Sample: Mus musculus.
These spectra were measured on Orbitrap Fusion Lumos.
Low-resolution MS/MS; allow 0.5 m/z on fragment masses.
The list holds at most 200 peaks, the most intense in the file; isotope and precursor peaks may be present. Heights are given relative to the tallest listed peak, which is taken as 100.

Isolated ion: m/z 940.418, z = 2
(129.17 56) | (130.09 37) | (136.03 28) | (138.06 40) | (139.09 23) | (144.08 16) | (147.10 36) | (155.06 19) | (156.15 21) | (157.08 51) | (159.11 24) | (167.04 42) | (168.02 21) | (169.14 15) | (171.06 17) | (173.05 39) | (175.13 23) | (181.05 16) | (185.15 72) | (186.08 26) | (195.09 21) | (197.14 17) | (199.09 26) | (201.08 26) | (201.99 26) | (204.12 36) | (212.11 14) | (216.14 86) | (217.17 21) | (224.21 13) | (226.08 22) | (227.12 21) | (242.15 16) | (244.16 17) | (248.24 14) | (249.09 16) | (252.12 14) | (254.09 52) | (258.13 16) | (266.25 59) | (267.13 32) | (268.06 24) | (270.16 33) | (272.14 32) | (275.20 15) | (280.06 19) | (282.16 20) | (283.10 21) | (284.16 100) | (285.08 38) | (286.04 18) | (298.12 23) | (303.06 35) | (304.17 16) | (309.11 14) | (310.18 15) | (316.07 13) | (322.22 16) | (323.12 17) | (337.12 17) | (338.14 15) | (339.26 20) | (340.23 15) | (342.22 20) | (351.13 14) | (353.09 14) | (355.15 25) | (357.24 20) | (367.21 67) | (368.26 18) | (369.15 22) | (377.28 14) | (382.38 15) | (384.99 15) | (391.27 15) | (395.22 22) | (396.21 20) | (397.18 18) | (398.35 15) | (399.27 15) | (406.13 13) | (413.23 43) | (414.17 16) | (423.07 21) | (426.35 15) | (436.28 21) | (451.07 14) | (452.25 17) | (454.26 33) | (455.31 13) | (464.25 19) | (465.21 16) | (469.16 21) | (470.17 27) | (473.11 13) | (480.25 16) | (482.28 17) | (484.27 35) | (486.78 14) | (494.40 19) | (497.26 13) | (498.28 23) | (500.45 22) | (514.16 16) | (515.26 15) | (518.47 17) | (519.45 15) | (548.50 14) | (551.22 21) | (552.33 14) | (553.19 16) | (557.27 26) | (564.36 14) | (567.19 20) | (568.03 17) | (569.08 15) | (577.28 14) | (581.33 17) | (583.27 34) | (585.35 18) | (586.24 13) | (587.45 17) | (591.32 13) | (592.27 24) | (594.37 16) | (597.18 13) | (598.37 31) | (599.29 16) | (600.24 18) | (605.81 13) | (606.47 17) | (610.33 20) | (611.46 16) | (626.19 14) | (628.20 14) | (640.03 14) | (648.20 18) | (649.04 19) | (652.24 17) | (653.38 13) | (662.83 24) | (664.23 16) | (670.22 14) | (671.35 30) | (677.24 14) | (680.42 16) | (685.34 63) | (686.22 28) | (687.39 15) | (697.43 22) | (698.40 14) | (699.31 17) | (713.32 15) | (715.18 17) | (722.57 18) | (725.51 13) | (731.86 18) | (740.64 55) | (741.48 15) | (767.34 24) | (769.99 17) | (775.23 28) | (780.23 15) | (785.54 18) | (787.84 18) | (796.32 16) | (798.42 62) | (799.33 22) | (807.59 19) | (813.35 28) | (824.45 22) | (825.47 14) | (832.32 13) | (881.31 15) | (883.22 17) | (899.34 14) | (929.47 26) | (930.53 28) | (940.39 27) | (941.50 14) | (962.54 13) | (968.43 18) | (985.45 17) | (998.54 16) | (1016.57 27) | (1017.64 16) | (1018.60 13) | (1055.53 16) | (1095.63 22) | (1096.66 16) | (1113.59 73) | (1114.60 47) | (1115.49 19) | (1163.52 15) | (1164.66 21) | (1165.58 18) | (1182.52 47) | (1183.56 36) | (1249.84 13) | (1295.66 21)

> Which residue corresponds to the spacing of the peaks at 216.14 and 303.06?
The two peaks differ by 86.92; this matches serine (S), residue mass 87.03.

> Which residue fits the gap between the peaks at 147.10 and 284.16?
The gap is 137.06, which matches histidine (H), residue mass 137.06.

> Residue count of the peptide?
Its length is 17 residues.

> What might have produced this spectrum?
  TNSPSIS(ph)PSMLSNAEHK, probability 98%

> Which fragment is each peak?
y1-H2O: 129.17
y1: 147.10
b2-NH3: 199.09
b2: 216.14
y2-H2O: 266.25
a3: 275.20
y2: 284.16
b3: 303.06
y3-H2O: 395.22
y3: 413.23
y3 iso1: 414.17
b5-NH3: 470.17
y4: 484.27
b6-NH3: 583.27
y5: 598.37
y5 iso1: 599.29
b6: 600.24
y6: 685.34
y6 iso1: 686.22
b7: 767.34
y7: 798.42
y7 iso1: 799.33
y8: 929.47
y9: 1016.57
y9 iso1: 1017.64
y10: 1113.59
y10 iso1: 1114.60
y11-H3PO4: 1182.52
y11-H3PO4 iso1: 1183.56
y12-H3PO4: 1295.66

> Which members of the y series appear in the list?
y1, y2, y3, y4, y5, y6, y7, y8, y9 and y10.

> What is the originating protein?
Ataxin-2 (Atxn2, O70305), residues 830 to 846.

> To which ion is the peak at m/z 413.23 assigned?
What appears at m/z 413.23 is y3, namely the last 3 residues (EHK), charge 1+.